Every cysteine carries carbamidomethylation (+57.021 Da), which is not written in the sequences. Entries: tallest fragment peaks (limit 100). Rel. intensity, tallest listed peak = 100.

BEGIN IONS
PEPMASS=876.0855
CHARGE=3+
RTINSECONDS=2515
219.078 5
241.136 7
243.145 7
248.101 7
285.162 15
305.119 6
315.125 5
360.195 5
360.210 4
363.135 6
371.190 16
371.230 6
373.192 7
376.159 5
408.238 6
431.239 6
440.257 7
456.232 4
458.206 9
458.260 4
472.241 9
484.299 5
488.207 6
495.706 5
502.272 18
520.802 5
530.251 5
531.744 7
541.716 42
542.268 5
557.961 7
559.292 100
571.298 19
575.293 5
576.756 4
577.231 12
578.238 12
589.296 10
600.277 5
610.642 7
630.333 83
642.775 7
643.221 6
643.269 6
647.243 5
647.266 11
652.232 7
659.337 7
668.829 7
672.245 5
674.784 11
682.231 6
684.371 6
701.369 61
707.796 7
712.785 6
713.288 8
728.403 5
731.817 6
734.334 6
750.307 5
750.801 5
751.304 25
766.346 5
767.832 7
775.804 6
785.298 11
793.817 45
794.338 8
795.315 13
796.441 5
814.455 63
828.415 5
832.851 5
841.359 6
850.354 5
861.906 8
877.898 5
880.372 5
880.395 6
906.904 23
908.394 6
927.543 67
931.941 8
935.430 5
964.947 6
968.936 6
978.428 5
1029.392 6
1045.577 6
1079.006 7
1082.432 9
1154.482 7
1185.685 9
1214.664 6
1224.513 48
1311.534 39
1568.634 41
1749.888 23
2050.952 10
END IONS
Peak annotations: 360.195 -> y3 +GQR; 431.239 -> y4 +A; 502.272 -> y5 +A; 559.292 -> y6 +G; 630.333 -> y7 +A; 701.369 -> y8 +A; 814.455 -> y9 +L; 927.543 -> y10 +L; 371.190 -> b4; 472.241 -> b5 +T; 571.298 -> b6 +V; 1082.432 -> b10; 1224.513 -> b12 +AA; 1311.534 -> b13 +S; 542.268 -> y6-NH3; 728.403 -> y16-H2O^2+; 1568.634 -> b16-H2O; 219.078 -> internal-M(ox)A; 363.135 -> internal-SMGS; 371.230 -> internal-GSLL
Leading candidate: SPVSTVCM(ox)GM(ox)AASMGSLLLAAGAAGQR (98%)
Theoretical neutral mass: 2625.2383 Da | Precursor error: -1.4 ppm | Matched intensity: 48% | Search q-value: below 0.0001 | Species: Caulobacter vibrioides | Neutral mass: 2625.235 Da | Order not shown by the fragments: S1-S4, C7-M10, M14-L17, G25-R27

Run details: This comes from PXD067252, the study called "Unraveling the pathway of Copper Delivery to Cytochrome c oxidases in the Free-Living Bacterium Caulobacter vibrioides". The sample was taken from Caulobacter vibrioides NA1000. Conditions of this sample: strain: NA1000; material: whole cells. Digest: trypsin. MS/MS acquired on timsTOF Pro.